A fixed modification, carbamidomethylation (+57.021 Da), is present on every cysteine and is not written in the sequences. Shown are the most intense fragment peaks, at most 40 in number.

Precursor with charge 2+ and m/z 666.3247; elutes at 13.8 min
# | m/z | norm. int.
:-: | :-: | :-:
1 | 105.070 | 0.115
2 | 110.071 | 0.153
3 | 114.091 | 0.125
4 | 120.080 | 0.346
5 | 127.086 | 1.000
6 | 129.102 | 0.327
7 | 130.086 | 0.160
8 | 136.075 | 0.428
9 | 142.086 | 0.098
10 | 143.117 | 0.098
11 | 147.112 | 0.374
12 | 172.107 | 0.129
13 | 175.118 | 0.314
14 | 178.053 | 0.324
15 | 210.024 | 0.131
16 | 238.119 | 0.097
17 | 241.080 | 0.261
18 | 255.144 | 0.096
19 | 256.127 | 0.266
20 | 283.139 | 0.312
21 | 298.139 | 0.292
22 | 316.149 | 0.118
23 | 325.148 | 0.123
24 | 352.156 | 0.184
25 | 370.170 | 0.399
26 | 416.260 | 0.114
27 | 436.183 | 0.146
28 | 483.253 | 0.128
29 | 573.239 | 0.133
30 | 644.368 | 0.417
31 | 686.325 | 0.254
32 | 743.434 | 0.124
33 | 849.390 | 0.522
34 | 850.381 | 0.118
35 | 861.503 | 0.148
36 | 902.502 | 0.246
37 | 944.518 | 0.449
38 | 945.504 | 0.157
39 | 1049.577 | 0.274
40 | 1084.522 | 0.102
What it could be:
1. [Formyl]-LNNLYLHCEK (0.90)
Molecular formula: C58H90N16O18S; Calculated monoisotopic mass: 1330.6340 Da; Intensity explained: 40%; Backbone bonds with an ion: 8 of 9; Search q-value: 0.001; Protein match: Poly [ADP-ribose] polymerase (DDB_G0289141, Q54HY5); Position in protein: 803-812; Taxon: Dictyostelium discoideum; Residues whose order the peaks leave open: C8-E9
Peaks accounted for:
- 147.112: y1
- 436.183: y3
- 573.239: y4
- 686.325: y5
- 849.390: y6
- 142.086: b1
- 256.127: b2
- 370.170: b3
- 483.253: b4
- 129.102: y1-H2O
- 130.086: y1-NH3
- 238.119: b2-H2O
- 352.156: b3-H2O
- 114.091: a1
- 110.071: imm. H
- 136.075: imm. Y

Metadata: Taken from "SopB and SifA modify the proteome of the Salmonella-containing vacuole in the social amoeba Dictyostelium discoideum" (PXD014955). The study covers Dictyostelium discoideum and Salmonella enterica subsp. enterica serovar Typhimurium str. 14028S. The study asks how the Salmonella Typhimurium effectors SopB and SifA remodel the Salmonella-containing vacuole in the amoeba Dictyostelium discoideum. Fractions enriched in the vacuoles were isolated from amoebae infected with wild-type, sopB or sifA bacteria and analysed by gel-fractionated shotgun proteomics. Sample details: fraction: gel slice 1. The proteins had been digested by trypsin. The instrument was Q Exactive, and the fragmentation method was HCD.